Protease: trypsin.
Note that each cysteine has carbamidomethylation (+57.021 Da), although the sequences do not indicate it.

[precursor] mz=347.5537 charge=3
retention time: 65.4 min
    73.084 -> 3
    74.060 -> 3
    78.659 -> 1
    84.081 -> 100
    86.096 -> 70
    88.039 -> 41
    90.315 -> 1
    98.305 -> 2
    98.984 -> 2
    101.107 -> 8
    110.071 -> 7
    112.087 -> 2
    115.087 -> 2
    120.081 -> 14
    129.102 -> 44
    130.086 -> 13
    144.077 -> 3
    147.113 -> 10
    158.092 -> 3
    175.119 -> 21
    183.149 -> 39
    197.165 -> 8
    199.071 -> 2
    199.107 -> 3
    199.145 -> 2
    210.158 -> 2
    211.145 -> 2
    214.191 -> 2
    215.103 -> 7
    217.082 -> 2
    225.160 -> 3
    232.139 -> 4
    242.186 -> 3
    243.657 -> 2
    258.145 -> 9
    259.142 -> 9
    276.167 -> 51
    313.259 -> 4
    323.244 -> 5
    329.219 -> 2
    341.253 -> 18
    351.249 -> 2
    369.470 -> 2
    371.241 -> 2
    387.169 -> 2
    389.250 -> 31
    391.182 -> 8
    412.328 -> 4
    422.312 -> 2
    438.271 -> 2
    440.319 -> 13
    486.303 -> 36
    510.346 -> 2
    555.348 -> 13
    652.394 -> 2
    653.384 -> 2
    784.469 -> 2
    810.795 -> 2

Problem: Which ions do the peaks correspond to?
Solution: 84.081: immonium K-NH3, 86.096: immonium L/I, 276.167: y2, 88.039: immonium D, 183.149: int(PI-CO), 486.303: y4, 389.250: y3, 175.119: y1, 341.253: b3, 555.348: b5, 440.319: b4, 259.142: y2-NH3, 101.107: a1, 215.103: int(VD), 323.244: b3-H2O, 412.328: a4, 313.259: a3, 225.160: b2-NH3, 242.186: b2, 74.060: immonium T, 158.092: y1-NH3, 214.191: a2, 211.145: int(PI), 112.087: immonium R-NH3, 652.394: b6, 422.312: b4-H2O, 199.145: int(VV), 371.241: y3-H2O, 243.657: y4++

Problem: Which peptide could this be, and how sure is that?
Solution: KIVVDPITR
How sure: 99%